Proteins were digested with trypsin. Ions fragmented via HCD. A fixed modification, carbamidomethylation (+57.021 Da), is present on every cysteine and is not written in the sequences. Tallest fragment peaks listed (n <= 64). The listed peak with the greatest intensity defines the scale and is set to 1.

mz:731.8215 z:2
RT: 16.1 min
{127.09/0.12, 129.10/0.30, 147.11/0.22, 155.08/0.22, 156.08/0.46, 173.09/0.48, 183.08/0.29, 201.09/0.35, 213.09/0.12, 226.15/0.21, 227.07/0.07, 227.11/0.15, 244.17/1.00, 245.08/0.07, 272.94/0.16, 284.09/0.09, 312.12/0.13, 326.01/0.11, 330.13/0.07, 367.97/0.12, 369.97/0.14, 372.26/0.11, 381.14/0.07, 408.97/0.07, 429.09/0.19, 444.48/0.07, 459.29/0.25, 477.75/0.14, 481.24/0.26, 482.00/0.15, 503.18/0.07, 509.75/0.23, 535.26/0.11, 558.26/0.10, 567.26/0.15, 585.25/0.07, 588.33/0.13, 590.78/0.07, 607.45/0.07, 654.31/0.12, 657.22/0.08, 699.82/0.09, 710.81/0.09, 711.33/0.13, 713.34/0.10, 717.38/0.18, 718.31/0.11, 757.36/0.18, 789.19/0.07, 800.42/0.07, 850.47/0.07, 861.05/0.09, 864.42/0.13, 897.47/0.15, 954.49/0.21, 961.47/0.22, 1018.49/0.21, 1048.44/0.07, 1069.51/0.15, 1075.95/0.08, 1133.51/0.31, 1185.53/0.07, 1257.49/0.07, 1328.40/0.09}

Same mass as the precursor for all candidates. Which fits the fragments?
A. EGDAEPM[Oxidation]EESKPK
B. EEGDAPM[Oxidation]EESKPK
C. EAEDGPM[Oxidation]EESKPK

C

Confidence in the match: 99%
Fragment matches: [(127.09, "int GP-CO"), (129.10, "y1-H2O"), (147.11, "y1"), (155.08, "int GP"), (173.09, "a2"), (183.08, "b2-H2O"), (201.09, "b2"), (226.15, "y2-H2O"), (227.07, "int ED-H2O"), (244.17, "y2"), (245.08, "int ED"), (312.12, "b3-H2O"), (330.13, "b3"), (372.26, "y3"), (459.29, "y4"), (477.75, "y9-CH4SO++"), (481.24, "y8++"), (503.18, "int PM[Oxidation]EE"), (509.75, "y9++"), (535.26, "y10-CH4SO++"), (558.26, "y10-H2O++"), (567.26, "y10++"), (588.33, "y5"), (699.82, "precursor-CH4SO++"), (717.38, "y6"), (718.31, "int PM[Oxidation]EESK"), (800.42, "y7-CH4SO"), (864.42, "y7"), (897.47, "y8-CH4SO"), (954.49, "y9-CH4SO"), (961.47, "y8"), (1018.49, "y9"), (1069.51, "y10-CH4SO"), (1133.51, "y10")]